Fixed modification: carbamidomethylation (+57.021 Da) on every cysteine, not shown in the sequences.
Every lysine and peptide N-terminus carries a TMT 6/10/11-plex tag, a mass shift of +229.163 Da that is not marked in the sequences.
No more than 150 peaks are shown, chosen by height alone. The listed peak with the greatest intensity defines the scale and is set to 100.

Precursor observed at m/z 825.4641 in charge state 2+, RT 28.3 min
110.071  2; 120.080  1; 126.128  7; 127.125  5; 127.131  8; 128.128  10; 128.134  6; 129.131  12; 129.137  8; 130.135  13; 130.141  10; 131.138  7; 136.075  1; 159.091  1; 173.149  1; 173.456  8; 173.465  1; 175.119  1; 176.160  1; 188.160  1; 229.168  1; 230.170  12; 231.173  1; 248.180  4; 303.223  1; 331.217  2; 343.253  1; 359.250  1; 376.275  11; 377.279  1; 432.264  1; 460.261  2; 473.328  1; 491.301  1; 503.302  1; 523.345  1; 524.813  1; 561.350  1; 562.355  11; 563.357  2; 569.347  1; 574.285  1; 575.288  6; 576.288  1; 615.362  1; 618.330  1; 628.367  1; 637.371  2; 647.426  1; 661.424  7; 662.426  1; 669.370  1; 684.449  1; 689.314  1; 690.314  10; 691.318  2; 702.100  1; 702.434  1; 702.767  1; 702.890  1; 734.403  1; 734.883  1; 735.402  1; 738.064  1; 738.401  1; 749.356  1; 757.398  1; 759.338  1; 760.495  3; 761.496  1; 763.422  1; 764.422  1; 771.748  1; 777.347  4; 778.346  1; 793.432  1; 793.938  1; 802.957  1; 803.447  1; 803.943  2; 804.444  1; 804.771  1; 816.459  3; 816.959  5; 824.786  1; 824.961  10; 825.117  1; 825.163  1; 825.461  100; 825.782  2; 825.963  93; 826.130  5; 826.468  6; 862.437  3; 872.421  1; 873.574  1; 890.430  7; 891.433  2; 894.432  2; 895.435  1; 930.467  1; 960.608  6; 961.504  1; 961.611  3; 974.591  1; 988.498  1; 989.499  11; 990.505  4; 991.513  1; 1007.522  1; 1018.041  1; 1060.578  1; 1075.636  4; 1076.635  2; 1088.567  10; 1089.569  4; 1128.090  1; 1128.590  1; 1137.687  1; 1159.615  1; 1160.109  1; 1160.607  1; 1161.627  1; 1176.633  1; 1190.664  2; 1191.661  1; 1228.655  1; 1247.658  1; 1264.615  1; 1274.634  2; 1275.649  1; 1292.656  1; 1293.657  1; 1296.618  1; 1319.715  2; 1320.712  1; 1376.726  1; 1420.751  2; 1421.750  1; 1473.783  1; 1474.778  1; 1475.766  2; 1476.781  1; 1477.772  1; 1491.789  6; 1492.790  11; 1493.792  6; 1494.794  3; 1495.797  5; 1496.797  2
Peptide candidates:
#1 TEDDSLVVWK	very high, 99%
Modified residues: only the fixed ones | Precursor error: +3.6 ppm | Explained intensity: 77% | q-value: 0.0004 | Source protein: Serine/threonine-protein kinase Nek9 (NEK9, Q8TD19) | Protein's organism: Homo sapiens
Identified fragments: 126.128 -> tag reporter; 127.125 -> tag reporter; 127.131 -> tag reporter; 128.128 -> tag reporter; 128.134 -> tag reporter; 129.131 -> tag reporter; 129.137 -> tag reporter; 130.135 -> tag reporter; 130.141 -> tag reporter; 131.138 -> tag reporter; 159.091 -> W immonium; 230.170 -> intact tag; 231.173 -> intact tag isotope; 303.223 -> a1; 331.217 -> b1; 359.250 -> y1-NH3; 376.275 -> y1; 377.279 -> y1 isotope; 432.264 -> a2; 460.261 -> b2; 562.355 -> y2; 563.357 -> y2 isotope; 575.288 -> b3; 576.288 -> b3 isotope; 661.424 -> y3; 662.426 -> y3 isotope; 690.314 -> b4; 691.318 -> b4 isotope; 749.356 -> a5; 759.338 -> b5-H2O; 760.495 -> y4; 761.496 -> y4 isotope; 777.347 -> b5; 778.346 -> b5 isotope; 816.459 -> precursor-H2O++; 816.959 -> precursor-H2O++ isotope; 825.461 -> precursor++; 825.963 -> precursor++ isotope; 826.468 -> precursor++ 2nd isotope; 862.437 -> a6; 872.421 -> b6-H2O; 873.574 -> y5; 890.430 -> b6; 891.433 -> b6 isotope; 960.608 -> y6; 961.504 -> a7; 961.611 -> y6 isotope; 989.499 -> b7; 990.505 -> b7 isotope; 991.513 -> b7 2nd isotope; 1060.578 -> a8; 1075.636 -> y7; 1076.635 -> y7 isotope; 1088.567 -> b8; 1089.569 -> b8 isotope; 1190.664 -> y8; 1191.661 -> y8 isotope; 1319.715 -> y9; 1320.712 -> y9 isotope

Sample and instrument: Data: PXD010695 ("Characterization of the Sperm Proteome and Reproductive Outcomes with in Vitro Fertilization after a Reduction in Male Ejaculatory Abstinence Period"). Origin (species): Homo sapiens. Experimental condition: material: sperm from semen; clinical group: normal. The protease here was trypsin. Fragment spectra were generated by HCD and measured on Orbitrap Fusion.